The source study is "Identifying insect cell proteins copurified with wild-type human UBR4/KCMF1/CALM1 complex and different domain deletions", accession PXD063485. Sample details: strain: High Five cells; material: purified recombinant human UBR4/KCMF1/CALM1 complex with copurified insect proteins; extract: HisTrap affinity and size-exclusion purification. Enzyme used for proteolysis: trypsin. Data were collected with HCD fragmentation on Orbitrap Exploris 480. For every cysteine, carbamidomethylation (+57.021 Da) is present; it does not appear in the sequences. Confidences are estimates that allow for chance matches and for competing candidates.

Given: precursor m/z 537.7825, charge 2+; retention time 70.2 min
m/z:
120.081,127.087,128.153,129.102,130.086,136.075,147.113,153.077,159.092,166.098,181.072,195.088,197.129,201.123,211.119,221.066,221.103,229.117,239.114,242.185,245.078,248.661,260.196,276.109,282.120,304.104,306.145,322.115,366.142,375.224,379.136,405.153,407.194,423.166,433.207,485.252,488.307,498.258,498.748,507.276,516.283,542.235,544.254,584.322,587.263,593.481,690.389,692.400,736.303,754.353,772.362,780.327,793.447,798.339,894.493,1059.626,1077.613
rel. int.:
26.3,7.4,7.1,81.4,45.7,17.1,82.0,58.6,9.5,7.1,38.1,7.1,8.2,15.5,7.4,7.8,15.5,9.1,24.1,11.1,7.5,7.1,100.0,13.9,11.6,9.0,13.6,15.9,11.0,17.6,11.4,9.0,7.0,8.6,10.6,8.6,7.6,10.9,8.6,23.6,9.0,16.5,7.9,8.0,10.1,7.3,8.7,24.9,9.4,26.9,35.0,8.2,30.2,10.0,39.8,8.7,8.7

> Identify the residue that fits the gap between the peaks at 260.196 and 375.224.
Observed difference: 115.028. Matching residue: aspartate (D). Residue mass: 115.027.

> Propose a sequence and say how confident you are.
(carb)-HTTGFLDLK
Assignment confidence: 90%

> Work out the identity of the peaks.
120.08: Imm-F; 129.10: y1-H2O; 130.09: y1-NH3; 147.11: y1; 153.08: a1; 181.07: b1; 201.12: int LD-CO; 229.12: int LD; 242.19: y2-H2O; 260.20: y2; 282.12: b2; 306.15: int TGF; 375.22: y3; 407.19: int TTGF; 433.21: int GFLD; 488.31: y4; 587.26: b5; 692.40: y6; 793.45: y7; 894.49: y8

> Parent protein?
Talin-1 isoform X1 (LOC113499982, A0A7E5W6Y1), residues 264 to 272.